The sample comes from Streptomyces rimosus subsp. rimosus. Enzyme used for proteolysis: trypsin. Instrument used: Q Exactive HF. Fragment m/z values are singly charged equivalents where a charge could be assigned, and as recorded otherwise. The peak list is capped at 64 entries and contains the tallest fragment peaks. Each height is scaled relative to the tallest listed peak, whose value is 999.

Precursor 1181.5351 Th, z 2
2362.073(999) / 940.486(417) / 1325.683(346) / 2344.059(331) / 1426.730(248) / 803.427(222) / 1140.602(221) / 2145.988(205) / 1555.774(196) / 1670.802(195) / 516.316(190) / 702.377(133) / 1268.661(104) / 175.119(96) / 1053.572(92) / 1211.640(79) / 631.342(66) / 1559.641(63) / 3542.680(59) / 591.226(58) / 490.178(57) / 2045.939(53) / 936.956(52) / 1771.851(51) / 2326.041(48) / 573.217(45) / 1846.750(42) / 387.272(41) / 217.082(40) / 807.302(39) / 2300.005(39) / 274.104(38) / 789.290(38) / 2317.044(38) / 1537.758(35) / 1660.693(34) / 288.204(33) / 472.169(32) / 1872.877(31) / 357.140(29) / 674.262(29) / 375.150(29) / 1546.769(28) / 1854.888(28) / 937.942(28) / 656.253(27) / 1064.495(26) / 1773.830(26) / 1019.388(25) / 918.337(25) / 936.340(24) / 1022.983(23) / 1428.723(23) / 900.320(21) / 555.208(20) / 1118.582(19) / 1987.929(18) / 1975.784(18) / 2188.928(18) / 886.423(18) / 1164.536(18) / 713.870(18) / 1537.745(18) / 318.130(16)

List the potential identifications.
TDTGDTTDETGGASIHTADEVLR
Confidence in the match: 0.99

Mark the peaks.
ion	m/z
p	2362.073
y(8)	940.486
y(13)	1325.683
y(14)	1426.730
y(7)	803.427
y(10)	1140.602
y(21)	2145.988
y(15)	1555.774
y(16)	1670.802
y(4)	516.316
y(6)	702.377
y(12)	1268.661
y(1)	175.119
y(9)	1053.572
y(11)	1211.640
y(5)	631.342
b(16)	1559.641
b(6)	591.226
b(5)	490.178
y(18)++	936.956
y(17)	1771.851
b(6)-H2O	573.217
b(19)	1846.750
y(3)	387.272
b(2)	217.082
b(8)	807.302
int DTG	274.104
b(8)-H2O	789.290
y(15)-H2O	1537.758
b(17)	1660.693
y(2)	288.204
b(5)-H2O	472.169
b(4)-H2O	357.140
b(7)-H2O	674.262
b(4)	375.150
y(18)-H2O	1854.888
y(21)-H2O++	1064.495
b(10)-H2O	1019.388
b(9)-H2O	918.337
b(9)	936.340
y(20)++	1022.983
y(19)	1987.929
b(20)	1975.784
y(17)++	886.423
y(14)++	713.870
b(3)	318.130

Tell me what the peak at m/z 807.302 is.
The ion b(8) accounts for m/z 807.302: the first 8 residues (TDTGDTTD), charge 1+.

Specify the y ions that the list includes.
y1, y2, y3, y4, y5, y6, y7, y8, y9, y10, y11, y12, y13, y14, y15, y16, y17, y18, y19, y20 and y21.